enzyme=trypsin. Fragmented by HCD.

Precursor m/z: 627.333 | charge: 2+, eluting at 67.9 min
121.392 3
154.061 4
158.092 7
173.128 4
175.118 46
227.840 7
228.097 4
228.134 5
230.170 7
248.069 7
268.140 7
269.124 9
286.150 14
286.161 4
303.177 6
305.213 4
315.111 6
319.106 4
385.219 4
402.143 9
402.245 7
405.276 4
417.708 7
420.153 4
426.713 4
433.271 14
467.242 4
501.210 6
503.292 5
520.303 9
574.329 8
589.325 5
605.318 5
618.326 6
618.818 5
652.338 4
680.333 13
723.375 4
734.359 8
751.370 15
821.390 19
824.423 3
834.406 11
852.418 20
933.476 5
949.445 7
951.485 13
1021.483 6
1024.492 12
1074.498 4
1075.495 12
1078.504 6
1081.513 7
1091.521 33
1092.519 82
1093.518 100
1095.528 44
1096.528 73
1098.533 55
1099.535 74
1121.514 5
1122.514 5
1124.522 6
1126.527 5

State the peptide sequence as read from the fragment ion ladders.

In neutral form, the 2+ precursor at m/z 627.333 has a mass of 1252.651 Da.

The y-ion series, read from the C-terminus, with a start of 19.018 (water plus a proton):
y1 175.118: +156.100 = R
y2 303.177: +128.059 = Q
y3 402.245: +99.068 = V
y4 503.292: +101.047 = T
y5 574.329: +71.037 = A
y6 734.359: +160.030 = C(+57.02)
y7 821.390: +87.031 = S
Between the last y ion and the whole peptide (MH+): 432.27 = Q with the terminal +304.21

For the b series, read from the N-terminus and start from a proton (1.007):
b1 433.271: +432.264 = Q with the terminal +304.21
b2 520.303: +87.032 = S
b3 680.333: +160.030 = C(+57.02)
b4 751.370: +71.037 = A
b5 852.418: +101.048 = T
b6 951.485: +99.067 = V
End of the b ladder to MH+ - H2O: 284.16 = a gap (could be Q + R, in either order)

With a calculated mass of 1252.652 Da, [+304.2071]-QSC[+57.0215]ATVQR is the matched peptide.

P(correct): 99%
Peaks accounted for: 158.092 (y1-NH3) | 175.118 (y1) | 286.150 (y2-NH3) | 303.177 (y2) | 305.213 (cleaved tag) | 319.106 (internal-SC[+57.0215]A) | 385.219 (y3-NH3) | 402.245 (y3) | 405.276 (a1) | 420.153 (internal-SC[+57.0215]AT) | 433.271 (b1) | 503.292 (y4) | 520.303 (b2) | 574.329 (y5) | 618.326 (parent-H2O^2+) | 618.818 (parent-NH3^2+) | 652.338 (a3) | 680.333 (b3) | 723.375 (a4) | 734.359 (y6) | 751.370 (b4) | 821.390 (y7) | 824.423 (a5) | 834.406 (b5-H2O) | 852.418 (b5) | 933.476 (b6-H2O) | 951.485 (b6)